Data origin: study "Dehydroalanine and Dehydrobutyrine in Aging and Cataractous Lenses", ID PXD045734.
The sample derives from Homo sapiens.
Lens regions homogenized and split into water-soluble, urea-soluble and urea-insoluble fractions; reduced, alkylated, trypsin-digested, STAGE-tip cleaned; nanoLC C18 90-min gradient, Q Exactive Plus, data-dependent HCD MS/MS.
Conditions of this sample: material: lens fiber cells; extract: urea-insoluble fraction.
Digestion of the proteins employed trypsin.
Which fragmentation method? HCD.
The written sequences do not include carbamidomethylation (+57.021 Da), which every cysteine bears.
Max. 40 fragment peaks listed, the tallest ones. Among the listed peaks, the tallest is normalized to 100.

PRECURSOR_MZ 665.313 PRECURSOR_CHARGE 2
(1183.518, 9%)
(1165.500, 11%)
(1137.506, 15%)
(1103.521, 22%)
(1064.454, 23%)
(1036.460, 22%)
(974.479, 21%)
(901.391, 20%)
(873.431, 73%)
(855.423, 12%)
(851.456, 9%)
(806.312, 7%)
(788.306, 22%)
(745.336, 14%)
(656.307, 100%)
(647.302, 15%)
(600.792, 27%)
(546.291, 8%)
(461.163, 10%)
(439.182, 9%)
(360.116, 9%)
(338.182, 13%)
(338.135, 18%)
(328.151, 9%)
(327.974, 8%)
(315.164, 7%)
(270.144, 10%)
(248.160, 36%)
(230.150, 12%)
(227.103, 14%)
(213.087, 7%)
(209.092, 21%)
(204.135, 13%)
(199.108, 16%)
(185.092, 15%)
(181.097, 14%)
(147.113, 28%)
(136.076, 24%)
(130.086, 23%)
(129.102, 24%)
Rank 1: EPETPTELYTK with a sodium ion in place of a proton (+21.982 Da) (unlocalised)
Estimated probability: 90%
Protein match: Filensin (BFSP1, Q12934) | Position in protein: 457-467 | Species: Homo sapiens
Annotation: y(1)-18 (129.102), y(1)-17 (130.086), imm(Y) (136.076), y(1) (147.113), a(2) (199.108), b(2)-18 (209.092), b(2) (227.103), y(2)-18 (230.150), y(2) (248.160), a(3) (328.151), b(3)-18 (338.135), b(4)-18 (439.182), y(10)^2 (600.792), p-18^2 (656.307), b(7)-18 (788.306), b(7) (806.312), y(7)-18 (855.423), y(7) (873.431), b(8)-18 (901.391), y(8) (974.479), b(9)-18 (1064.454), y(9) (1103.521), b(10)-18 (1165.500), b(10) (1183.518)